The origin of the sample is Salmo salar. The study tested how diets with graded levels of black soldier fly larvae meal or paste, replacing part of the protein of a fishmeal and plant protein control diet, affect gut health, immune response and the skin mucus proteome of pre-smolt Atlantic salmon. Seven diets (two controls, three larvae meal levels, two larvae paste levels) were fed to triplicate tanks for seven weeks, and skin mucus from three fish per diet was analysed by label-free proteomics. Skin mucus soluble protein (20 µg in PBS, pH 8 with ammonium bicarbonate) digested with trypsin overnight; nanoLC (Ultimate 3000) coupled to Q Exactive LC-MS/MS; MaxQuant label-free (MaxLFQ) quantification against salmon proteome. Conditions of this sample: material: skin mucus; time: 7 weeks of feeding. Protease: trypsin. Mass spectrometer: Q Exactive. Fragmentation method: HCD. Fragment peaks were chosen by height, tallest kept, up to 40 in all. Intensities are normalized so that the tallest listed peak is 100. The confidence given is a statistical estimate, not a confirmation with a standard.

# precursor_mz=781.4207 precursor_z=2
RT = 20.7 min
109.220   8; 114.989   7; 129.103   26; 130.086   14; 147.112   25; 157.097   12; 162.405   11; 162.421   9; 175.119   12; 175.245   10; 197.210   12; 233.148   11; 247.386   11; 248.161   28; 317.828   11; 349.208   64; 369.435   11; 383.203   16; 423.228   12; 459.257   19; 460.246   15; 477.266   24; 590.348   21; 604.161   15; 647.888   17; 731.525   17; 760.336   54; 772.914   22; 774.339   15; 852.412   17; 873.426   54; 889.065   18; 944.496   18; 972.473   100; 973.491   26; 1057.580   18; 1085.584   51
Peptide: TMQRQDLVIQTTK (99%)
Calculated mass: 1560.8294 Da
Mass error: -1.6 ppm
Share of listed intensity explained: 52%
Protein match: Serine protease FAM111A isoform X2 (LOC106591898, A0ABM3EAC0)
Location: 92-104
Protein's organism: Salmo salar
Stretches of unproven order: T1-D6
Peak assignments:
m/z 129.10: y1-H2O
m/z 130.09: y1-NH3
m/z 147.11: y1
m/z 248.16: y2
m/z 349.21: y3
m/z 459.26: y4-H2O
m/z 460.25: y4-NH3
m/z 477.27: y4
m/z 590.35: y5
m/z 760.34: b6
m/z 772.91: precursor-NH3^2
m/z 873.43: b7
m/z 1057.58: a9
m/z 1085.58: b9